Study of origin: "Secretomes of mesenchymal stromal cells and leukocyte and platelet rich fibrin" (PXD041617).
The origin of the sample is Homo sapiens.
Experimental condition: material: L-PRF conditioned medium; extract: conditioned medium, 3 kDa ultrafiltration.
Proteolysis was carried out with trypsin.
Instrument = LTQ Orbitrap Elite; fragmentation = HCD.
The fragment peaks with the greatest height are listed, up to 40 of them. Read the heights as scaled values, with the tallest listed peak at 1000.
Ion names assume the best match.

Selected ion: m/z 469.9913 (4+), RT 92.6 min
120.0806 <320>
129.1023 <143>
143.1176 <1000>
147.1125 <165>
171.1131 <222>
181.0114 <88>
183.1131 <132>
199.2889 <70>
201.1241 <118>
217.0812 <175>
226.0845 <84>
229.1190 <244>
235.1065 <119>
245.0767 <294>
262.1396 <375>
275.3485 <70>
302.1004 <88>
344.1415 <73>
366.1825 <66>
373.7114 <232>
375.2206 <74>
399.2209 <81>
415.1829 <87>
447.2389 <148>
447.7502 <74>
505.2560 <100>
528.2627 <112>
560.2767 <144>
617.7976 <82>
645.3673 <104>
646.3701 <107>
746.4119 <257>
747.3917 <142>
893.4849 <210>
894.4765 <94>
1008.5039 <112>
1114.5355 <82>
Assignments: a2 143.1176 | y2 262.1396 | imm(F) 120.0806 | int(DE) 245.0767 | y6 746.4119 | int(ID) 229.1190 | y6++ 373.7114 | b2 171.1131 | y7 893.4849 | int(DE-CO) 217.0812 | y1 147.1125 | y7++ 447.2389 | y9-NH3++ 560.2767 | y1-H2O 129.1023 | int(ID-CO) 201.1241 | y8 1008.5039 | b5 528.2627 | y5 645.3673 | b4 399.2209 | y3 375.2206 | int(DEV) 344.1415
Peptide: GLIDEVNQDFTNRIN[+0.9840]K
Estimated confidence: likely
Close rivals: GLIDEVNQDFTN[+0.9840]RINK - unlikely
The fragments leave the site open.
Taxon: Homo sapiens